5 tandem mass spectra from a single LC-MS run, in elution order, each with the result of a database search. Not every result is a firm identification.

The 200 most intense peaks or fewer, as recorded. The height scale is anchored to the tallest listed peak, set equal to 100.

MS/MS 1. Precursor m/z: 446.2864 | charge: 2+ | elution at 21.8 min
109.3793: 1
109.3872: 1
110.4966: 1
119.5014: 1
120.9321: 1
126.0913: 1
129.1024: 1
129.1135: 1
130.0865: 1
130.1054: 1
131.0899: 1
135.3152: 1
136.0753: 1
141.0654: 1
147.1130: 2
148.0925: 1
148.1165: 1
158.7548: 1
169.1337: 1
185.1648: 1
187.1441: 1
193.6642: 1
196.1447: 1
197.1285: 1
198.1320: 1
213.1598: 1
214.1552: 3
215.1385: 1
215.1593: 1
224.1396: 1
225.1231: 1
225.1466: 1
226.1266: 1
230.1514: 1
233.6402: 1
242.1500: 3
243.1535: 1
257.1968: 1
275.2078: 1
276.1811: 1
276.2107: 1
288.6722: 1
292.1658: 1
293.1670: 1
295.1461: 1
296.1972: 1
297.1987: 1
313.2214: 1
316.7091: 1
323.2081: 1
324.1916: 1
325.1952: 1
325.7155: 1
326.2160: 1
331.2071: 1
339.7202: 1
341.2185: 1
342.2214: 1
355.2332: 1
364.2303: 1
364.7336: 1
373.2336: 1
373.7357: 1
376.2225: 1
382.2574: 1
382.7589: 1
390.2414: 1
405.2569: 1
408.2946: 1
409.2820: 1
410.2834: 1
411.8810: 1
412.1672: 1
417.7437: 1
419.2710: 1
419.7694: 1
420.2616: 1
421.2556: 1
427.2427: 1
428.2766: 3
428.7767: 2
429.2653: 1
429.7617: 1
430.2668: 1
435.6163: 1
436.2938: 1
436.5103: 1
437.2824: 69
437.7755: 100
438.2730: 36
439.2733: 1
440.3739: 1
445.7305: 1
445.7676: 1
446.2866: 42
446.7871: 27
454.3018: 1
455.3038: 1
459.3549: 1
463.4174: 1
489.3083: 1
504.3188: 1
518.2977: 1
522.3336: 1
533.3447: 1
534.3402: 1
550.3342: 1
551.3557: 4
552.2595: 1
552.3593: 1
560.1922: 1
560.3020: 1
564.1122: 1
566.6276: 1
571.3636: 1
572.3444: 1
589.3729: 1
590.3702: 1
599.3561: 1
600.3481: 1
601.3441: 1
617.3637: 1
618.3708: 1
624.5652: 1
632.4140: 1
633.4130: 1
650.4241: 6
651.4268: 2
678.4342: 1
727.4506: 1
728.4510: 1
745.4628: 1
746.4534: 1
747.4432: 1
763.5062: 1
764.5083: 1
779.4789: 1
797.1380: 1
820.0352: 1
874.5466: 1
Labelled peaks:
- 437.78: p-NH3++
- 437.28: p-H2O++
- 446.29: p++
- 438.27: p-NH3++ 13C
- 446.79: p++ 13C
- 650.42: y5+
- 551.36: y4+
- 214.16: a2+
- 242.15: b2+
- 147.11: y1+
- 651.43: y5+ 13C
- 129.10: y1-H2O+
- 325.72: y5++
- 727.45: b6-H2O+
- 324.19: b3-NH3+
- 552.36: y4+ 13C
- 341.22: b3+
- 275.21: y2+
- 224.14: b2-H2O+
- 292.17: int(YK)
- 763.51: y6+
- 130.09: y1-NH3+
- 436.29: b4-H2O+
- 225.12: b2-NH3+
- 599.36: b5-H2O+
- 323.21: b3-H2O+
- 420.26: y3-H2O+
- 745.46: b6+
- 728.45: b6-H2O+ 13C
- 454.30: b4+
- 326.22: y5++ 13C
- 764.51: y6+ 13C
- 382.26: y6++
- 617.36: b5+
- 215.16: a2+ 13C
- 243.15: b2+ 13C
- 533.34: y4-H2O+
- 257.20: y2-H2O+
- 373.23: b6++
- 364.23: b6-H2O++
- 276.18: y4++
- 185.16: int(LV-CO)
- 325.20: b3-NH3+ 13C
- 342.22: b3+ 13C
- 293.17: int(YK) 13C
- 213.16: int(LV)
- 504.32: int(VIYK)
- 313.22: a3+
- 455.30: b4+ 13C
- 618.37: b5+ 13C
- 373.74: b6++ 13C
- 382.76: y6++ 13C
- 148.12: y1+ 13C
- 130.11: y1-H2O+ 13C
- 376.22: int(VIY)
- 276.21: y2+ 13C
- 589.37: a5+
- 364.73: b6-H2O++ 13C
- 136.08: imm Y
- 226.13: b2-NH3+ 13C
- 489.31: int(LVIY)
- 131.09: y1-NH3+ 13C
Call: QLVIYKK
Confidence in the match: 95%
Monoisotopic mass: 890.5589 Da
Bonds covered: 6 of 6
Observed mass: 890.558 Da

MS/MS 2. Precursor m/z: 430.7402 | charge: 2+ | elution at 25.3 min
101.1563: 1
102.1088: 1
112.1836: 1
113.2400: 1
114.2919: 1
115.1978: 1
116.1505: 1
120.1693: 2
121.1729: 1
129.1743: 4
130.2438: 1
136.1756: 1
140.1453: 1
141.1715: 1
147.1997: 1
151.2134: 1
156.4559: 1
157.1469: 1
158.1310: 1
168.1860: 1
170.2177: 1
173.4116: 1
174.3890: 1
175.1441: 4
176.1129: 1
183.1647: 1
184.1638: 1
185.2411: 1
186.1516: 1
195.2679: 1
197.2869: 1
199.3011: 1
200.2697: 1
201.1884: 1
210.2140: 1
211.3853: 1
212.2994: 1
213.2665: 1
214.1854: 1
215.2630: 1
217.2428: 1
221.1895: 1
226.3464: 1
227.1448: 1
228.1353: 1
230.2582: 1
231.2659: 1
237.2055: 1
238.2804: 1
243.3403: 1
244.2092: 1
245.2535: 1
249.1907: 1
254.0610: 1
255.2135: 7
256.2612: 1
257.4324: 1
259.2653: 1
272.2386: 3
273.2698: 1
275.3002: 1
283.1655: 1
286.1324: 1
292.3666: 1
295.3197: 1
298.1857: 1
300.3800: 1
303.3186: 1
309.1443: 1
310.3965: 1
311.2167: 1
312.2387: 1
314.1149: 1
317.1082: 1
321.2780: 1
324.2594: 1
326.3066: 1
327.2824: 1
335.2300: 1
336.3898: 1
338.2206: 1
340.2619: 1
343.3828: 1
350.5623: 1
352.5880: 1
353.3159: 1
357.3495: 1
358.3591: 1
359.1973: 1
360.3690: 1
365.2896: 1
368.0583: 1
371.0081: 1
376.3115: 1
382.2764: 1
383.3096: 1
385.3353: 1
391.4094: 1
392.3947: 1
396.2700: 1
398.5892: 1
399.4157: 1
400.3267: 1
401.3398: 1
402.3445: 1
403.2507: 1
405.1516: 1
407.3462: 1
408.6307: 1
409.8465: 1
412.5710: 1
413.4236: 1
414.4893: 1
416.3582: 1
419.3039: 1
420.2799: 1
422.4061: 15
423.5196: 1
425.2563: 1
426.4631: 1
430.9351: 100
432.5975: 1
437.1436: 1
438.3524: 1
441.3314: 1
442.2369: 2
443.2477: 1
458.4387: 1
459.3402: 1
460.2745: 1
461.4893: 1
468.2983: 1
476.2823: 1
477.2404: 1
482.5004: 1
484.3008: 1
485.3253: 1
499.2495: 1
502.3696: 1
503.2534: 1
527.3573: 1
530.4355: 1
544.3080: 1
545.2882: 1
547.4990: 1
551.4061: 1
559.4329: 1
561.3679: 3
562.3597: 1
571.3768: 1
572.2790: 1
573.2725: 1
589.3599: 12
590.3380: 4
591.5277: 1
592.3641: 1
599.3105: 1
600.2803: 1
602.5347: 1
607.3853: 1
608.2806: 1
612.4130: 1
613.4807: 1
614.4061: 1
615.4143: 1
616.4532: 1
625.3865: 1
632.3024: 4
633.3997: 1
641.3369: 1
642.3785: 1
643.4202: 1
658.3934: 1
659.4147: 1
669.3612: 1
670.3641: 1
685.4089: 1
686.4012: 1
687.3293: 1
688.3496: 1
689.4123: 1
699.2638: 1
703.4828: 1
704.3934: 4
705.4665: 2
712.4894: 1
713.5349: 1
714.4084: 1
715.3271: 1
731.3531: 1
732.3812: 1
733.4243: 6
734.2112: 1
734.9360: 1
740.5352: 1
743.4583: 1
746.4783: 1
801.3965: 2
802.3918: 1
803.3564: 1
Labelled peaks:
- 442.24: b4+
- 572.28: b5-NH3+
Call: RDLGFPR
Confidence in the match: 55%
Observed mass: 859.466 Da

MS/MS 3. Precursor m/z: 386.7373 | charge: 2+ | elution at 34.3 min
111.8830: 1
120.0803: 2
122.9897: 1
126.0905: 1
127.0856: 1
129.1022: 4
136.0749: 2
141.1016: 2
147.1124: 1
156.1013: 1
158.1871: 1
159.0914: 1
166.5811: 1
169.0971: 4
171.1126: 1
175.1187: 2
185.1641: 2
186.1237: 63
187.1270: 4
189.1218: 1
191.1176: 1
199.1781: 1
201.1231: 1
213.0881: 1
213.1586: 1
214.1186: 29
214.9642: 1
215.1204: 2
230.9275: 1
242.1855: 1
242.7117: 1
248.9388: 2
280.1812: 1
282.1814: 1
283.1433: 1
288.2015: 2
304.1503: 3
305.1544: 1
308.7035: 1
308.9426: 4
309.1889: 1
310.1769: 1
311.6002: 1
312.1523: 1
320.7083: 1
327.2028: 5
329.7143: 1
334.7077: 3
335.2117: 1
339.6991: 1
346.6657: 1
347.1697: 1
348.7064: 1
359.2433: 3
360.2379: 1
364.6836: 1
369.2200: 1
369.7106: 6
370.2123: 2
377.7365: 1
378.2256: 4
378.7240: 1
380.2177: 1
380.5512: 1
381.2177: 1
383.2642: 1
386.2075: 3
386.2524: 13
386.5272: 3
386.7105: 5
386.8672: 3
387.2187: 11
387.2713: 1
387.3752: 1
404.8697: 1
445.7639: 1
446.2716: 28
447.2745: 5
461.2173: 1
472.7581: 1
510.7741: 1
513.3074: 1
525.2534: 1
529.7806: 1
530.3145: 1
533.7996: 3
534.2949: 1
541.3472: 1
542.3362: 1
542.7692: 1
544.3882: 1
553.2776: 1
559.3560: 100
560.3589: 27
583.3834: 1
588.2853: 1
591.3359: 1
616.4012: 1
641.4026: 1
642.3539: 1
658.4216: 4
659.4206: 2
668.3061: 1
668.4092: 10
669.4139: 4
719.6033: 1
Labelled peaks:
- 559.36: y5+
- 186.12: a2+
- 214.12: b2+
- 446.27: y4+
- 560.36: y5+ 13C
- 327.20: b3+
- 447.27: y4+ 13C
- 658.42: y6+
- 187.13: a2+ 13C
- 378.23: p-NH3++
- 359.24: y3+
- 175.12: y1+
- 659.42: y6+ 13C
- 215.12: b2+ 13C
- 288.20: y2+
- 185.16: int(VL-CO)
- 213.16: int(VL)
- 280.18: y5++
- 329.71: y6++
- 378.72: p-NH3++ 13C
- 541.35: y5-H2O+
- 320.71: y6-H2O++
- 201.12: int(LS)
- 310.18: b3-NH3+
- 309.19: b3-H2O+
- 641.40: y6-NH3+
Call: NVLSALR
Confidence in the match: 99%
Monoisotopic mass: 771.4603 Da
Bonds covered: 6 of 6
Observed mass: 771.460 Da

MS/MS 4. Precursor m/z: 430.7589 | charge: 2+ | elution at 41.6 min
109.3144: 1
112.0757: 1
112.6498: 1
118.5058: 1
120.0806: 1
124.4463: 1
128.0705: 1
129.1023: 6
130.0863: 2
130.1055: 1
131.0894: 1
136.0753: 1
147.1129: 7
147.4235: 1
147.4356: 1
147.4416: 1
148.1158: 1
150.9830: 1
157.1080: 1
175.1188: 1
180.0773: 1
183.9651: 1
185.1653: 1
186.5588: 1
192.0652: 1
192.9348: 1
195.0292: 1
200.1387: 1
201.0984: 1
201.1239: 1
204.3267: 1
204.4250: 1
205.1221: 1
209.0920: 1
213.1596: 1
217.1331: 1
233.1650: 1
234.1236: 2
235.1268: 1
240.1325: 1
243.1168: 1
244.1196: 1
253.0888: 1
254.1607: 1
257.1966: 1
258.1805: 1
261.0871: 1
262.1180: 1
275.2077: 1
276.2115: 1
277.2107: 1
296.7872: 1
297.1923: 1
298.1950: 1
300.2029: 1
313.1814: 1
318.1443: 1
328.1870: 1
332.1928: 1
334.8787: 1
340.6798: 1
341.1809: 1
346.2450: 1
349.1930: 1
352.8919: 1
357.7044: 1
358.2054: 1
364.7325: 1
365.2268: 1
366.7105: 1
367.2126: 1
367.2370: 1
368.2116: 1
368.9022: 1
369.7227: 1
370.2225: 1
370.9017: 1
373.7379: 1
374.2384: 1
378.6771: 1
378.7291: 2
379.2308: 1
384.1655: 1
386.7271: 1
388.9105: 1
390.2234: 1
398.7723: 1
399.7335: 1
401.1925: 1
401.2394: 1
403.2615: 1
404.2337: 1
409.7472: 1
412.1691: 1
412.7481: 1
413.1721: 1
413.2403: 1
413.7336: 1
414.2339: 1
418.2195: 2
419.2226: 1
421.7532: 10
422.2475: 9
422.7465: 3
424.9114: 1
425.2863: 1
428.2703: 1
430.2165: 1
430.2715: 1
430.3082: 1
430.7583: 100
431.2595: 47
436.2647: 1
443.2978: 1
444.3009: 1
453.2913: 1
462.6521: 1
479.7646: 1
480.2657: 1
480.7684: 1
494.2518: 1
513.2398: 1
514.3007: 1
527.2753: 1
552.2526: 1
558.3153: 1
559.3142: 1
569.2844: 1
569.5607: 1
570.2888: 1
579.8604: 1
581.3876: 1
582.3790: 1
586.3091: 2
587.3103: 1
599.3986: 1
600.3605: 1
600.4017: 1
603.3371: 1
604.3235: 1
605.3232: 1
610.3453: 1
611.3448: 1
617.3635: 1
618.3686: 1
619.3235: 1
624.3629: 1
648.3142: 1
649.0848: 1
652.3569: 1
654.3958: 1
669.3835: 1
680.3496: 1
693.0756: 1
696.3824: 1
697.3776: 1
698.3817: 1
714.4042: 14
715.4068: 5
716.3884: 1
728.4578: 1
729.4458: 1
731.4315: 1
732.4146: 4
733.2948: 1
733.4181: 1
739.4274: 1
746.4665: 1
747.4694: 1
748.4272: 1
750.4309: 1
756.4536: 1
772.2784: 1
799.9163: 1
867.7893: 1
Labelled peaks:
- 430.76: p++
- 431.26: p++ 13C
- 714.40: b6+
- 421.75: p-H2O++
- 422.25: p-NH3++
- 147.11: y1+
- 129.10: y1-H2O+
- 715.41: b6+ 13C
- 422.75: p-NH3++ 13C
- 130.09: y1-NH3+
- 418.22: b3+
- 586.31: b5+
- 234.12: a2+
- 599.40: y5+
- 443.30: y4+
- 373.74: y6++
- 697.38: b6-NH3+
- 453.29: int(RPAK)
- 297.19: int(PAK)
- 275.21: y2+
- 587.31: b5+ 13C
- 357.70: b6++
- 262.12: b2+
- 130.11: y1-H2O+ 13C
- 120.08: imm F
- 746.47: y6+
- 698.38: b6-NH3+ 13C
- 419.22: b3+ 13C
- 558.32: a5+
- 425.29: y4-H2O+
- 444.30: y4+ 13C
- 401.19: b3-NH3+
- 358.21: b6++ 13C
- 374.24: y6++ 13C
- 747.47: y6+ 13C
- 600.40: y5+ 13C
- 349.19: b6-NH3++
- 569.28: b5-NH3+
- 254.16: int(RP)
- 257.20: y2-H2O+
- 298.20: int(PAK) 13C
- 365.23: y6-NH3++
- 258.18: y2-NH3+
- 200.14: int(AK)
- 559.31: a5+ 13C
- 570.29: b5-NH3+ 13C
- 390.22: a3+
- 235.13: a2+ 13C
- 346.25: y3+
- 131.09: y1-NH3+ 13C
- 729.45: y6-NH3+
- 276.21: y2+ 13C
- 300.20: y5++
Call: NFRPAKK
Confidence in the match: 98%
Monoisotopic mass: 859.5028 Da
Bonds covered: 6 of 6
Observed mass: 859.503 Da

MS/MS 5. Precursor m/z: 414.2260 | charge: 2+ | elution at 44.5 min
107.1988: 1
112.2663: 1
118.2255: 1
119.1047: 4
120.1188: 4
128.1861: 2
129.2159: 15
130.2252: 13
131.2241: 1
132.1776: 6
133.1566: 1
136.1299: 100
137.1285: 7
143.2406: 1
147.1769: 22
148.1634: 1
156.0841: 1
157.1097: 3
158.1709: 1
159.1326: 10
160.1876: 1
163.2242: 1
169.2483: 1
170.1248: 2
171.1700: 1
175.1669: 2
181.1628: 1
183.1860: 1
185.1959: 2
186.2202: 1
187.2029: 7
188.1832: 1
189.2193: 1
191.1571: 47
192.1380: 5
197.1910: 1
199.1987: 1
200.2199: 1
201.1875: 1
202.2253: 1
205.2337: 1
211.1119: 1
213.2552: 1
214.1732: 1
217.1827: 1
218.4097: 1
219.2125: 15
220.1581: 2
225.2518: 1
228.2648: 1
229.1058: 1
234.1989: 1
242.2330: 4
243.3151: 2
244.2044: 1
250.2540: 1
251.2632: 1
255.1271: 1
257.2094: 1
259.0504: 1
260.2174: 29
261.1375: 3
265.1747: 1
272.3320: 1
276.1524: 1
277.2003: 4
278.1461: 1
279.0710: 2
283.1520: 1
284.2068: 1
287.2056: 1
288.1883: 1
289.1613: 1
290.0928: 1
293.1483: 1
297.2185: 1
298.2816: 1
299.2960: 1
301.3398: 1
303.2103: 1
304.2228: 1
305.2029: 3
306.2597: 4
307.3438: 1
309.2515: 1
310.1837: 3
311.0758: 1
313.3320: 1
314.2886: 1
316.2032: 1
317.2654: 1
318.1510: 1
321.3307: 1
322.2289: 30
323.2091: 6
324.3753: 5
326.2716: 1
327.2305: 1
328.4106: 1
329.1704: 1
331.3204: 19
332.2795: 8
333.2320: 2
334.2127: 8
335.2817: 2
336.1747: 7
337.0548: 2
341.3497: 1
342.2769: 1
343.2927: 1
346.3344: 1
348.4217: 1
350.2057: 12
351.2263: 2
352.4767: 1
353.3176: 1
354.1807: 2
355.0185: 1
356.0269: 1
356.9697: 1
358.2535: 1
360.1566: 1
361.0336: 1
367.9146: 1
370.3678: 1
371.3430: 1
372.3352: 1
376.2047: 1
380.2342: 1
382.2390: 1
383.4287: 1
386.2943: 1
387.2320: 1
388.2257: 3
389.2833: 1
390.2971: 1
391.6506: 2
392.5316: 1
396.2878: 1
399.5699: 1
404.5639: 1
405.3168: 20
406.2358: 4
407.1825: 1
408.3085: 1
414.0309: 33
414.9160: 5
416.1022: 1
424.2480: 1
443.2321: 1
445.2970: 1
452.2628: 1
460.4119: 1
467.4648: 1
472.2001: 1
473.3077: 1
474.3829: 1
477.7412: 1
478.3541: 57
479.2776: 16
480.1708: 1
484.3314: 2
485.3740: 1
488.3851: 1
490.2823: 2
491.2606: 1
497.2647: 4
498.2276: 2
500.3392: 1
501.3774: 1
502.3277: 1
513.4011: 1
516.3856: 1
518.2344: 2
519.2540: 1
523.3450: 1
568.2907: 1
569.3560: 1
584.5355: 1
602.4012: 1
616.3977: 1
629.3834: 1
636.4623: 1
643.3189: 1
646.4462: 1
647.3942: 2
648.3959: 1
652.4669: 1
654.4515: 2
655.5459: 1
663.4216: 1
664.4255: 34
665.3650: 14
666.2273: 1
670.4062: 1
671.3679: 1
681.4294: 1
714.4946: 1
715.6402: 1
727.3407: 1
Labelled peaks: no ion series assigned
Call: YWFALK
Confidence in the match: 55%
Observed mass: 826.437 Da

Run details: The peptide ions were fragmented by HCD. Origin: chemical peptide synthesis.